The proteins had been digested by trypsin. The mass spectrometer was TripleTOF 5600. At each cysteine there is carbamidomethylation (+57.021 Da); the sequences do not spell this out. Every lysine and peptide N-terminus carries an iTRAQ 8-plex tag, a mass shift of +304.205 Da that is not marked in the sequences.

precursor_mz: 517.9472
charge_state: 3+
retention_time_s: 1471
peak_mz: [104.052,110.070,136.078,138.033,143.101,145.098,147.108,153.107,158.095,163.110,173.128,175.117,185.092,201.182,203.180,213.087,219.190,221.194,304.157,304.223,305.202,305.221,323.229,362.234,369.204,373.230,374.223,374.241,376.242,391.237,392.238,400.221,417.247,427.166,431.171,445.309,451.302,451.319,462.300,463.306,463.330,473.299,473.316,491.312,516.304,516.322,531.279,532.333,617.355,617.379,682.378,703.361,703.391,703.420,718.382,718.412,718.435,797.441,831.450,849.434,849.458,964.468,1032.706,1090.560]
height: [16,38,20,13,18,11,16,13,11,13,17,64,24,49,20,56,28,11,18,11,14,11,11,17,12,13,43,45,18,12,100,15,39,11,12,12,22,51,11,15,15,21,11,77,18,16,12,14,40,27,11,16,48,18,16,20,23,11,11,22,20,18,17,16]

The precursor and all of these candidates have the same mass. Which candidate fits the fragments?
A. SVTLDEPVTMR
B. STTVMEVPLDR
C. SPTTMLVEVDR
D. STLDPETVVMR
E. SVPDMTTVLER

E, i.e. SVPDMTTVLER. Totals of matched b and y ions: 4 for A, 2 for B, 2 for C, 3 for D and 12 for E.

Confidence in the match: firm, 99%
Peaks accounted for: 175.117: y1+, 304.157: y2+, 417.247: y3+, 516.322: y4+, 617.355: y5+, 718.412: y6+, 849.458: y7+, 964.468: y8+, 531.279: y9++, 392.238: b1+, 491.312: b2+, 703.391: b4+, 158.095: y1-NH3+, 400.221: y3-NH3+, 831.450: y7-H2O+, 473.299: b2-H2O+, 104.052: imm. M